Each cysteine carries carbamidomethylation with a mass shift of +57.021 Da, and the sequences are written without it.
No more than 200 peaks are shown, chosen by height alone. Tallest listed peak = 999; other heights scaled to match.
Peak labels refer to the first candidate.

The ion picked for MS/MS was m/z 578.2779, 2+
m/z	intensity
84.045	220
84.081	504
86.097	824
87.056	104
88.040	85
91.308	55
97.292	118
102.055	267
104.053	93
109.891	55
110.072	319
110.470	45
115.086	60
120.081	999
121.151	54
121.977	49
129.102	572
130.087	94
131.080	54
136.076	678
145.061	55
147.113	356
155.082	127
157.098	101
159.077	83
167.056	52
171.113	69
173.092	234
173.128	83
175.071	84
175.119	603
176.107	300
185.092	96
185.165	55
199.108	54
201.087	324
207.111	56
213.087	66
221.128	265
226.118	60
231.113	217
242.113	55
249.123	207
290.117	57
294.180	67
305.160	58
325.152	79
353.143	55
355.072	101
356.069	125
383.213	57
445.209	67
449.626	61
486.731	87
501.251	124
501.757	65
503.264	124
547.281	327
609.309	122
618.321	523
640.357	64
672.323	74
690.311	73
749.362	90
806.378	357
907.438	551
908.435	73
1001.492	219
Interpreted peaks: y1 175.119, y5 547.281, y6 618.321, y7 749.362, y8 806.378, y9 907.438, b2 249.123, y9-H2O++ 445.209, b2-H2O 231.113, a2 221.128, int. TGM 290.117, Imm-D 88.040, Imm-M 104.053, Imm-F 120.081, y9 iso1 908.435
Sequence: FTTGMAGVTDR - 99%
PTMs: none | Theoretical neutral mass: 1154.5390 Da | Error: +1.9 ppm | Explained intensity: 36% | Bond coverage: 6 of 10 | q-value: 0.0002

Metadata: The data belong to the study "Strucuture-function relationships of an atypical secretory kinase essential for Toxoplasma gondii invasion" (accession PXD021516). The sample is from Toxoplasma gondii GT1. The sample was digested using trypsin. The instrument used was Q Exactive Plus.